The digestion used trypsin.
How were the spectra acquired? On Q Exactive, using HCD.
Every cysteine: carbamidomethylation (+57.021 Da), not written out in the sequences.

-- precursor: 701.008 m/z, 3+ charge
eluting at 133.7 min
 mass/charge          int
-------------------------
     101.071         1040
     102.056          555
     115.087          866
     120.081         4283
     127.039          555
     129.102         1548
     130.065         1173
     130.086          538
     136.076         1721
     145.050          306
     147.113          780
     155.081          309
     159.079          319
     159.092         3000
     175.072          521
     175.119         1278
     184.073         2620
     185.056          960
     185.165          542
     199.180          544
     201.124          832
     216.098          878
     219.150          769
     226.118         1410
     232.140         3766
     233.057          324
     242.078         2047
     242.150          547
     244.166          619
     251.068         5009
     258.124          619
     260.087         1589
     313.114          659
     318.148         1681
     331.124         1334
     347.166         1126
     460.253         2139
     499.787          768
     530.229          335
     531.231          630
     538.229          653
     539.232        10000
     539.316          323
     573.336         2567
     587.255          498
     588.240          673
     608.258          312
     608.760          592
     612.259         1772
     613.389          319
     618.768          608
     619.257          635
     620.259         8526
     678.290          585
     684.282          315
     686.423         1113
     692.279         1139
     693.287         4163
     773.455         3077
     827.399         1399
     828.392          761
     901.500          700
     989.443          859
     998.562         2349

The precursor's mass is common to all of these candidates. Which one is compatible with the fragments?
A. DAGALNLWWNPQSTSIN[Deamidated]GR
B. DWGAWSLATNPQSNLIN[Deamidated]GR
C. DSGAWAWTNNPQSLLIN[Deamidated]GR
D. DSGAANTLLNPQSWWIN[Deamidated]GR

Option C.

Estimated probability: 99%
Identified fragments:
101.071: imm(Q)
159.092: imm(W)
175.072: a2
175.119: y1
185.056: b2-H2O
216.098: internal SGA
232.140: y2
242.078: b3-H2O
260.087: b3
313.114: b4-H2O
331.124: b4
347.166: y3
460.253: y4
499.787: y9++
539.316: internal PQSLL
573.336: y5
588.240: b6
686.423: y6
773.455: y7
901.500: y8
998.562: y9